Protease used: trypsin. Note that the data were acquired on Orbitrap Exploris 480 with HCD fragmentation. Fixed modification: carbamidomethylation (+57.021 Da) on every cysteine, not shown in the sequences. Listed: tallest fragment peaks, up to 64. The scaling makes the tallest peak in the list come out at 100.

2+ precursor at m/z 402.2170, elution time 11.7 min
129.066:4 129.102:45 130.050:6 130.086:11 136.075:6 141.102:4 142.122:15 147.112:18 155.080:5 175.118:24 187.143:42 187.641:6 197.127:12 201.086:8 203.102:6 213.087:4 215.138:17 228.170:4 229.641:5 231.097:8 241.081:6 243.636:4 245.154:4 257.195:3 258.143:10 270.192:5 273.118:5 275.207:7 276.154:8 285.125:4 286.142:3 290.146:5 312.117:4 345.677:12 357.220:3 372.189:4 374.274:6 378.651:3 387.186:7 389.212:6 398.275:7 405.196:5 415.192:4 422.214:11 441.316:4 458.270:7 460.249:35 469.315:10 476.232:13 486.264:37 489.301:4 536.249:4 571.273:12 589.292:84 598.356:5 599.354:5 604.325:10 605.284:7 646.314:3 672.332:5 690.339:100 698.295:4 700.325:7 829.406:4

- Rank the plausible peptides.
  ITEAVDR
ID confidence: near certain

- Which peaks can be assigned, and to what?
  y(6) = 690.34; y(5) = 589.29; a(2) = 187.14; y(4) = 460.25; y(1) = 175.12; b(2) = 215.14; b(2)-H2O = 197.13; internal-TE = 231.10; internal-EA = 201.09; y(3) = 389.21; internal-TE-CO = 203.10; y(6)-H2O = 672.33; y(2)-NH3 = 273.12; y(2) = 290.15; y(3)-NH3 = 372.19; internal-TE-H2O = 213.09; y(5)-H2O^2 = 286.14

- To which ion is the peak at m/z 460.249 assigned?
  That's y(4) at m/z 460.249, in other words the last 4 residues (AVDR), charge 1+.

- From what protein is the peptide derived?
  Neprilysin-2 (nep-2, O44857), residues 513 to 519; the same sequence is also encoded elsewhere (other genes: 1).